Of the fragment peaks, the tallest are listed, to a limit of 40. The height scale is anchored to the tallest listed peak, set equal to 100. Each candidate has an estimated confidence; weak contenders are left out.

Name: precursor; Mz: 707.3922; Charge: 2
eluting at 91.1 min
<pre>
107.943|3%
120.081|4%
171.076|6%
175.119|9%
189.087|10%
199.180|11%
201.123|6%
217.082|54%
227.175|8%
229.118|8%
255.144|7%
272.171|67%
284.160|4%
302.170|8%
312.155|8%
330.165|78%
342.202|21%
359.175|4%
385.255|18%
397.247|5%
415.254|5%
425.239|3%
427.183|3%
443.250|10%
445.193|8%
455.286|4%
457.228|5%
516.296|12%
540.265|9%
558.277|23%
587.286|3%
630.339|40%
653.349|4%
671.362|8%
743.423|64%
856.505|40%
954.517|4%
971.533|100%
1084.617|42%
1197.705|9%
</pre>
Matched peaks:
- y1 +R, 175.12
- y2 +P, 272.17
- y3 +I, 385.26
- y4 +M, 516.30
- y5 +N, 630.34
- y6 +L, 743.42
- y7 +I, 856.51
- y8 +D, 971.53
- y9 +L, 1084.62
- y10 +L, 1197.71
- b2 +TD, 217.08
- b3 +L, 330.17
- b4 +L, 443.25
- b5 +D, 558.28
- b6 +I, 671.36
- y2-NH3, 255.14
- b3-H2O, 312.16
- b4-H2O, 425.24
- b5-H2O, 540.27
- b6-H2O, 653.35
- a2, 189.09
- a3, 302.17
- a4, 415.25
- internal LL-CO, 199.18
- internal DL-CO, 201.12
- internal LL, 227.18
- internal DL, 229.12
- internal DLL, 342.20
- internal LNM, 359.18
- internal LLDI, 455.29
- internal DLLD, 457.23
Top hit: TDLLDILNMIPR
Confidence: 0.99
Molecular formula: C62H108N16O19S
Share of listed intensity explained: 94%
Backbone bonds with an ion: 10 of 11
Source protein: Uncharacterized protein (PSYICH_LOCUS13462, A0A9P0GL72)
Location: 42-53
Protein's organism: Psylliodes chrysocephalus
Residues whose order the peaks leave open: T1-D2

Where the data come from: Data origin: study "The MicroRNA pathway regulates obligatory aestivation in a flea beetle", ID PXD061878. The sample originates from Psylliodes chrysocephalus. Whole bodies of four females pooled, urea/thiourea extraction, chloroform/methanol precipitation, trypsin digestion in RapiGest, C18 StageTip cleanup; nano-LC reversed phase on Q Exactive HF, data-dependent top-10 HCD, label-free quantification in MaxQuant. Sample details: material: whole body, adult females (pool of 4). The protease here was trypsin. MS/MS fragmentation: HCD.